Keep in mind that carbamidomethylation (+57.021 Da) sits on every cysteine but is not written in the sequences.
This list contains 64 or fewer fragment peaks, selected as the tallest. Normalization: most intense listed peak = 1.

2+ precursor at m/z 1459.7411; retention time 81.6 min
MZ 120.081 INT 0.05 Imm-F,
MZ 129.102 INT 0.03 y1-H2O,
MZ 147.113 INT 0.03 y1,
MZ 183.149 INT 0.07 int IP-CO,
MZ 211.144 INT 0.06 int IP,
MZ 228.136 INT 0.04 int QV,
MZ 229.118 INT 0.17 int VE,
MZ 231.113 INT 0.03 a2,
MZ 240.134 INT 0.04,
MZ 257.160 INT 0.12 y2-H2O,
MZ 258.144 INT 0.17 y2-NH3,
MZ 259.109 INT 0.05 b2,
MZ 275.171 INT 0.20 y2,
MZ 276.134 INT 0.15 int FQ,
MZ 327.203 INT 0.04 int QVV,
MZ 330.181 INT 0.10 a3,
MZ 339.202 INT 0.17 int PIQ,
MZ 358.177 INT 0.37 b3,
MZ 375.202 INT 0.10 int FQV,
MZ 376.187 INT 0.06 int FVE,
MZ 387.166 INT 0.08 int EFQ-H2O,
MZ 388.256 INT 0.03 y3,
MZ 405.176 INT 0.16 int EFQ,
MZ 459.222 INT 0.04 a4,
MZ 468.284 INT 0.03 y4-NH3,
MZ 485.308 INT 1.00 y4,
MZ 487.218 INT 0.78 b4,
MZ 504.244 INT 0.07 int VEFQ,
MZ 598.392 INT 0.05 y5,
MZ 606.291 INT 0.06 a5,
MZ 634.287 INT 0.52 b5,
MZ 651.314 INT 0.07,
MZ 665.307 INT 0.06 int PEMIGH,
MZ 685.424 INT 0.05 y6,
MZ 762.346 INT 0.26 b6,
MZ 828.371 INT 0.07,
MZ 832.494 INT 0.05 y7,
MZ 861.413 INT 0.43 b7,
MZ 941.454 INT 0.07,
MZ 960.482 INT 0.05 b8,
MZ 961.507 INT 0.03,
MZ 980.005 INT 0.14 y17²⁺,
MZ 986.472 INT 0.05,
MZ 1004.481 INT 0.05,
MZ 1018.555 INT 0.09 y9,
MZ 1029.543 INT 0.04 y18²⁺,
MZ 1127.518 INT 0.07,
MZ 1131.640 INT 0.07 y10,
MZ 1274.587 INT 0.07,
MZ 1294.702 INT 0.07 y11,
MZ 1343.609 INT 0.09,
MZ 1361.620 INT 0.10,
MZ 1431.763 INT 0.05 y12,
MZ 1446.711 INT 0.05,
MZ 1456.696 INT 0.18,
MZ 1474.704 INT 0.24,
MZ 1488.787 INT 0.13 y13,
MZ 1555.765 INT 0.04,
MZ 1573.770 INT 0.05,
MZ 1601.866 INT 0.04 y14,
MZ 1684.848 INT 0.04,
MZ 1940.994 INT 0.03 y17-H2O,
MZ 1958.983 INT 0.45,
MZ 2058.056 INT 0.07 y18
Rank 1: [Gln->pyro-Glu]-QFVEFQVVPEMIGHYLGEFSIPIQK (very high, 99%)
Mods: cyclisation to pyroglutamate on the N-terminus; Precursor error: -1.6 ppm; Cleavages seen: 20 of 24

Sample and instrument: Conditions of this sample: organism: Metallosphaera javensis and Candidatus Micrarchaeota ARM-1; material: whole cells; treatment: co-culture with symbiont ARM-1. Protein cleavage by trypsin. Fragmentation: HCD; instrument: Orbitrap Exploris 480.